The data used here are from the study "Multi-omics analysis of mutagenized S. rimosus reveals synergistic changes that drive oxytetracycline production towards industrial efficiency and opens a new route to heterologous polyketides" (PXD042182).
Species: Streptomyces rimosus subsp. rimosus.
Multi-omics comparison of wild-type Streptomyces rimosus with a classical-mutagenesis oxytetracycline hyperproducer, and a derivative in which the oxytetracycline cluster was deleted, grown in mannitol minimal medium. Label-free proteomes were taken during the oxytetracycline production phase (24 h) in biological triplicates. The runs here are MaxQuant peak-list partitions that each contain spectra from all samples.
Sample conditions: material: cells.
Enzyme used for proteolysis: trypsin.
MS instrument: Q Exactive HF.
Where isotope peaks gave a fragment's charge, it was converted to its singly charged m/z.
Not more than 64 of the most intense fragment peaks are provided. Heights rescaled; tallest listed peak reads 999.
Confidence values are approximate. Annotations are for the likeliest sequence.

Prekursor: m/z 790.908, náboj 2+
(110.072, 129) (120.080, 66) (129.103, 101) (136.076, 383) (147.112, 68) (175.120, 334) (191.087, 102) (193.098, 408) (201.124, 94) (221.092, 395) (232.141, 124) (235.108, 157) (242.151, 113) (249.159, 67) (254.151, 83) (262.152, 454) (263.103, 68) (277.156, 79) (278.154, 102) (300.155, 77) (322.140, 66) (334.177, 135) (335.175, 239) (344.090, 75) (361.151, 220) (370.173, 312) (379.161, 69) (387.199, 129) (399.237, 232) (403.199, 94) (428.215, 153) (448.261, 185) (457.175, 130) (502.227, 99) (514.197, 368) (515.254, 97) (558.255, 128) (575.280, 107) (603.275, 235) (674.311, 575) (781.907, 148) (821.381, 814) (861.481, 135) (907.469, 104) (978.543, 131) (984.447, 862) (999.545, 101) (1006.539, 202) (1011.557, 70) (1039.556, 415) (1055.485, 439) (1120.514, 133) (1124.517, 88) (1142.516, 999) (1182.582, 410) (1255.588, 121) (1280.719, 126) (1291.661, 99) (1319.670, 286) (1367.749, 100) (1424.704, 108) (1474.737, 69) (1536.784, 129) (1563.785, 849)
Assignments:
ion	m/z
y2	262.152
y10	1182.582
imm(Y)	136.076
y1	175.120
b11	1319.670
b3	399.237
b8	1006.539
parent-H2O++	781.907
a8	978.543
y5-NH3	558.255
y12	1424.704
y5	575.280
b7	907.469
imm(F)	120.080
Candidate: RLEPTFYVPSESR
Confidence: near certain
Modified residues: none
Molecular formula: C71H109N19O22
Calculated mass: 1579.7995 Da
Cleavages seen: 6 of 12
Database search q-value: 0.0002
From protein: Flavin-dependent thymidylate synthase (thyX, A0ABY3YYY9)
Taxon: Streptomyces rimosus
Order not shown by the fragments: L2-E3, P4-Y7, P9-E11